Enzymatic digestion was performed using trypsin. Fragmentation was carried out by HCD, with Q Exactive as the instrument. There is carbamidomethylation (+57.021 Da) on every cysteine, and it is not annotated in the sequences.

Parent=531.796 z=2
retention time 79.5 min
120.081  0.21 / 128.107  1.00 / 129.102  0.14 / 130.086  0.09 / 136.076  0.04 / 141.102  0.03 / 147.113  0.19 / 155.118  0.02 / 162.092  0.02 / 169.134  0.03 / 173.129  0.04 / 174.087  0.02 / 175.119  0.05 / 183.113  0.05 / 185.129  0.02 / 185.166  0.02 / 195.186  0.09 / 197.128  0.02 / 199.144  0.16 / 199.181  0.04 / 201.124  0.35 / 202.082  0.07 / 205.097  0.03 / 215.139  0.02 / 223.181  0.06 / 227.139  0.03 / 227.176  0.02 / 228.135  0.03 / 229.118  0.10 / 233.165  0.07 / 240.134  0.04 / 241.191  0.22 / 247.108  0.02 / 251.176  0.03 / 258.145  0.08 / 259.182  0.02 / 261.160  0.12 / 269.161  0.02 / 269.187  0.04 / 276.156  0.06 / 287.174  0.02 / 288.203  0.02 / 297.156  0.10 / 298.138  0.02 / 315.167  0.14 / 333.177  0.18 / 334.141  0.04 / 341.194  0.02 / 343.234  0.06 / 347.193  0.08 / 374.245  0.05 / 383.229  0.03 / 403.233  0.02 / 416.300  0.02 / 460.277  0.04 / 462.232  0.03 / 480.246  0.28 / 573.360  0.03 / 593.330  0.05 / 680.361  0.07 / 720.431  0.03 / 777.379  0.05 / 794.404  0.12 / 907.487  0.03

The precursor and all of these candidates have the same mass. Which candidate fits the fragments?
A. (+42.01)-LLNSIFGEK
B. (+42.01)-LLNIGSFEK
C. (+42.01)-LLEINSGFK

Select A ((+42.01)-LLNSIFGEK). Matching the b and y ions to the spectrum gives 10 for A, 7 for B and 4 for C.

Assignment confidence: 90%
Matched peaks: 120.081 immonium F, 128.107 a1, 129.102 y1-H2O, 130.086 y1-NH3, 147.113 y1, 173.129 internal SI-CO, 174.087 internal NS-CO, 183.113 internal SI-H2O, 201.124 internal SI, 202.082 internal NS, 205.097 internal FG, 228.135 internal LN, 233.165 internal IF-CO, 241.191 a2, 251.176 b2-H2O, 258.145 y2-H2O, 261.160 internal IF, 269.187 b2, 276.156 y2, 315.167 y3-H2O, 333.177 y3, 334.141 internal FGE, 383.229 b3, 462.232 y4-H2O, 480.246 y4, 593.330 y5, 680.361 y6, 777.379 y7-NH3, 794.404 y7, 907.487 y8